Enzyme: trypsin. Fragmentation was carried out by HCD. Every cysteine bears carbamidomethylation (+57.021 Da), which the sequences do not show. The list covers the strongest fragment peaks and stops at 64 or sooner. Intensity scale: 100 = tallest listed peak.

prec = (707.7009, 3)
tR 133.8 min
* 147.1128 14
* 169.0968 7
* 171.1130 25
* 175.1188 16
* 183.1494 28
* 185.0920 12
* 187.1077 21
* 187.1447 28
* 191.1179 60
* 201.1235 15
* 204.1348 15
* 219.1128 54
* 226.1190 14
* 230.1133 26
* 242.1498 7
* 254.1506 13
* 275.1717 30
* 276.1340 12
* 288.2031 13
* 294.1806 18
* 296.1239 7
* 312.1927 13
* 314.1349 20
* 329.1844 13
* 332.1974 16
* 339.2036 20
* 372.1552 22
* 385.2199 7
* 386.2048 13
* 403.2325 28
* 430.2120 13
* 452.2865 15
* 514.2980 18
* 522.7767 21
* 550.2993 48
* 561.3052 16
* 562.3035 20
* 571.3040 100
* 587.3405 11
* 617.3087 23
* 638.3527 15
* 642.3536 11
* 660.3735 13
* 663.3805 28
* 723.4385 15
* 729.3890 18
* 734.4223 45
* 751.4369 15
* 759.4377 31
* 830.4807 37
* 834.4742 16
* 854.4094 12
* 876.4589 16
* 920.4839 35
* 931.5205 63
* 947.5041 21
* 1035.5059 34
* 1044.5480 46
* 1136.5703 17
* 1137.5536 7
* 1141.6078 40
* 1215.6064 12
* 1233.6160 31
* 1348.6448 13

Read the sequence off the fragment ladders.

Since the precursor at m/z 707.7009 has charge 3+, its neutral mass is 2120.081 Da.

The y series goes from the C-terminus, and its starting value is water plus a proton (19.018):
y1 147.1128: +128.0950 = K
y2 204.1348: +57.0220 = G
y3 275.1717: +71.0369 = A
y4 403.2325: +128.0608 = Q
y5 550.2993: +147.0668 = F
y6 663.3805: +113.0812 = L/I
y7 734.4223: +71.0418 = A
y? 920.4839: +186.0616 = a gap consistent with W, or A + D, or E + G
y? 1035.5059: +115.0220 = D
y? 1136.5703: +101.0644 = T
y? 1233.6160: +97.0457 = P
y? 1348.6448: +115.0288 = D
From the final y ion to the full peptide (MH+): 772.44 = a gap that this step does not resolve

Reading the b ions from the N-terminus, with a proton (1.007) as the start:
b2 219.1128: +218.1055 = a gap consistent with A + F
b3 332.1974: +113.0846 = L/I
b? 561.3052: +229.1078 = a gap consistent with Q + T
b? 660.3735: +99.0683 = V

From b 660.3735, y 1348.6448 and the neutral mass: 113.08 = L/I

From these steps alone: (218.1055 Da)L(229.1078 Da)VLDPTD(186.0616 Da)ALFQAGK. L is written for L/I.

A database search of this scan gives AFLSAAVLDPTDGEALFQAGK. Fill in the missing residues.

AF weighs 218.106, for the gap of 218.1055.
SAA weighs 229.106, for the gap of 229.1078.
GE weighs 186.064, for the gap of 186.0616.
Total: 2120.079 Da calculated, 2120.081 Da from the precursor.

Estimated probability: 99%
Peak identities:
  191.1179 a2
  219.1128 b2
  550.2993 y5
  734.4223 y7
  920.4839 y9
  1035.5059 y10
  1233.6160 y12
  275.1717 y3
  403.2325 y4
  663.3805 y6
  230.1133 int(SAA)
  617.3087 y12²⁺
  187.1077 y2-NH3
  314.1349 int(DPT)
  1136.5703 y11
  332.1974 b3
  561.3052 b6
  204.1348 y2
  147.1128 y1
  329.1844 int(SAAV)
  660.3735 b7
  1348.6448 y13
  386.2048 y4-NH3
  1215.6064 y12-H2O
  642.3536 b7-H2O
  296.1239 int(DPT-H2O)
  385.2199 y4-H2O
  242.1498 int(AAV)